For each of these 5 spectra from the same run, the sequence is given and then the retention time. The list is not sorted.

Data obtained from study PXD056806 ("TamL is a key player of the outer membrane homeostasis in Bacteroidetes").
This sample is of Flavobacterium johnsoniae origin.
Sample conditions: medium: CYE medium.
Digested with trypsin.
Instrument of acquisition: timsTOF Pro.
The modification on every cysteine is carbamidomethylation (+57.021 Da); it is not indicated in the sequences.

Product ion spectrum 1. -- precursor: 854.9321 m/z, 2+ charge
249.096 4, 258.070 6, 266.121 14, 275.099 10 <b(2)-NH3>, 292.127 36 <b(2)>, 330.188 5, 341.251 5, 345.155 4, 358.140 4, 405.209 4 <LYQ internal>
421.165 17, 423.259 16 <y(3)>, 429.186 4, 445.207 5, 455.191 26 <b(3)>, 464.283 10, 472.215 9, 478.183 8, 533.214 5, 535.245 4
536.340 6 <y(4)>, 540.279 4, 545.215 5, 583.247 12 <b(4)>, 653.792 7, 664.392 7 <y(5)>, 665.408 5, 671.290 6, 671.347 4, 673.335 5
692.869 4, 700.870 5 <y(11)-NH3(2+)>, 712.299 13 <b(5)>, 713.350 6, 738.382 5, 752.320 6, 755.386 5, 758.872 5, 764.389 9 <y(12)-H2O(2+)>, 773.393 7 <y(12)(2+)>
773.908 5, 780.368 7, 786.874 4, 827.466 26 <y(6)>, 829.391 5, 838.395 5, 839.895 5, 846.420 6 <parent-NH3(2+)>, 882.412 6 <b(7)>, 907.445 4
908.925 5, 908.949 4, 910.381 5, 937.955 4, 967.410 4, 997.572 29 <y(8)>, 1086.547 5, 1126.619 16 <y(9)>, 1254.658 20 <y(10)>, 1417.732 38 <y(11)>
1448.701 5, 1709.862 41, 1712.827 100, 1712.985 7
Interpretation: YQYQEGLYQLYIK
Assignment confidence: firm, 99%
Elution time: 70.7 minutes

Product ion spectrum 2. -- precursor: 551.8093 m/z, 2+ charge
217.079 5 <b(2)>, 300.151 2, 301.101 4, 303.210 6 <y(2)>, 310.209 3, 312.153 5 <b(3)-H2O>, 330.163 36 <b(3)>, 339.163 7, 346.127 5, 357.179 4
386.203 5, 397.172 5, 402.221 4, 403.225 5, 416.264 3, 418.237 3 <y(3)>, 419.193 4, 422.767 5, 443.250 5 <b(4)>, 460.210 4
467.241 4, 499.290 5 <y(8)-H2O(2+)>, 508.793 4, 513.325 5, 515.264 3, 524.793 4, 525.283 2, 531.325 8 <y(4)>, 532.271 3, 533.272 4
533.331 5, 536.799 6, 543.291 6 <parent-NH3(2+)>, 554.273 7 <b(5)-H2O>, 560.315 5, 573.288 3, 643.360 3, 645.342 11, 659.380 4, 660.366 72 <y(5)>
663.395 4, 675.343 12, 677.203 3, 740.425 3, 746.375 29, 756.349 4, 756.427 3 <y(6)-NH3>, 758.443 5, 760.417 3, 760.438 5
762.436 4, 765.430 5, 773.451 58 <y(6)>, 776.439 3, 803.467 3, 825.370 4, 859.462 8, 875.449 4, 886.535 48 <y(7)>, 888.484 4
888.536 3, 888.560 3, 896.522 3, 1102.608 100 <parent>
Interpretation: SELLEIDRK
Assignment confidence: firm, 99%
Further peaks fit a co-eluting peptide: ELIADQGSIR/2 at m/z 551.30, with y(5) (560.315); y(6) (675.343); y(7) (746.375); y(8) (859.462)
Elution time: 33.4 minutes

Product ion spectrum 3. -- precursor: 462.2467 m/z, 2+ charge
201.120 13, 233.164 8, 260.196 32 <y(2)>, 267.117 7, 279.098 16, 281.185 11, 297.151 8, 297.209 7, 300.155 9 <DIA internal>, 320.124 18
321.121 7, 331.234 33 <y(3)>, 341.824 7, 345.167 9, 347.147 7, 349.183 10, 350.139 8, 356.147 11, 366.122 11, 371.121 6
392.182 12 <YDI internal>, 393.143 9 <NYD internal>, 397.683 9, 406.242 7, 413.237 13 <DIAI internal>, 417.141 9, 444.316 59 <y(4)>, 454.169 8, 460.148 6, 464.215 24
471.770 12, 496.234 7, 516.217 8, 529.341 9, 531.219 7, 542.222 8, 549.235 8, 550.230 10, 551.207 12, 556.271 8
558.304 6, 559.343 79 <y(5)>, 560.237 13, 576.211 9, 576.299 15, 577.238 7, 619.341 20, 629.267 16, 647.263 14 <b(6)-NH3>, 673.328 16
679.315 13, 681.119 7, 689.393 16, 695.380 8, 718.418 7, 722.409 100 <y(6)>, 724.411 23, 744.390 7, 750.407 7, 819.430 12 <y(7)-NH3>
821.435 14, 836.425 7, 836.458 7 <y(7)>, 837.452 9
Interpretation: SNYDIAIK
Assignment confidence: firm, 99%
Elution time: 34.5 minutes

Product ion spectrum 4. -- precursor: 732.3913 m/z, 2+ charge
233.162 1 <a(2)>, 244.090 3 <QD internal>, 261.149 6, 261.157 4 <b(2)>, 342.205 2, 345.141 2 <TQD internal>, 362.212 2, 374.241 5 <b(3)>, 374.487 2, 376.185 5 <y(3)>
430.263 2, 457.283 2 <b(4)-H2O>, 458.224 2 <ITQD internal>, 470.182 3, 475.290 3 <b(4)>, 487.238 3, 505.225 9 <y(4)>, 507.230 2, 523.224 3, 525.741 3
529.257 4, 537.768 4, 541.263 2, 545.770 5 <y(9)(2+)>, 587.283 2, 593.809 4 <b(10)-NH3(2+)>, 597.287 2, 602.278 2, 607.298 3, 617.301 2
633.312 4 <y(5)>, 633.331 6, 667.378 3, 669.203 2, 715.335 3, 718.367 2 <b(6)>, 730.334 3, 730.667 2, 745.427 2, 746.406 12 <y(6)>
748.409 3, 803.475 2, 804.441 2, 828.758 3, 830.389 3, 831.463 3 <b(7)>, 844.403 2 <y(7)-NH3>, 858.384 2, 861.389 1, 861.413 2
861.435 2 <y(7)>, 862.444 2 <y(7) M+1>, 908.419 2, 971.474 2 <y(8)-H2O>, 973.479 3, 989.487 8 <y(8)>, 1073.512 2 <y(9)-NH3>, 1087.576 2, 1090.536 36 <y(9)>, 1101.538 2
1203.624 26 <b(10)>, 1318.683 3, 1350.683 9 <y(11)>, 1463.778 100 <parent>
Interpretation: LFITQDIKEDNK
Assignment confidence: firm, 99%
Elution time: 44.5 minutes

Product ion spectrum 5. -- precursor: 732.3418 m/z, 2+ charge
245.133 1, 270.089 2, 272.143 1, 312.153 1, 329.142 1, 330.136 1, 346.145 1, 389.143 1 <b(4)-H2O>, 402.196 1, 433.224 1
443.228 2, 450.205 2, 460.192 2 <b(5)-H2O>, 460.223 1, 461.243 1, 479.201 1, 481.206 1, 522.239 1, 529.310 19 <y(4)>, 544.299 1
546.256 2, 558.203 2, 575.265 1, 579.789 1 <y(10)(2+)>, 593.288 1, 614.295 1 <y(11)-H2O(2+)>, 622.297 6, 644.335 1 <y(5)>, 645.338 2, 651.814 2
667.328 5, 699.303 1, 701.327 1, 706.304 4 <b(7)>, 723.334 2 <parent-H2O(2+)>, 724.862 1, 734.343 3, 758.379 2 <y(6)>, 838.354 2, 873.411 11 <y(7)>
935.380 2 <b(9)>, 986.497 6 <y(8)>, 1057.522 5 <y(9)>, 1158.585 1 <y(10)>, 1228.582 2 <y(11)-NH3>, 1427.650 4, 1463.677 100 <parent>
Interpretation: MSSTALDNDPERK
Assignment confidence: firm, 99%
Elution time: 14.0 minutes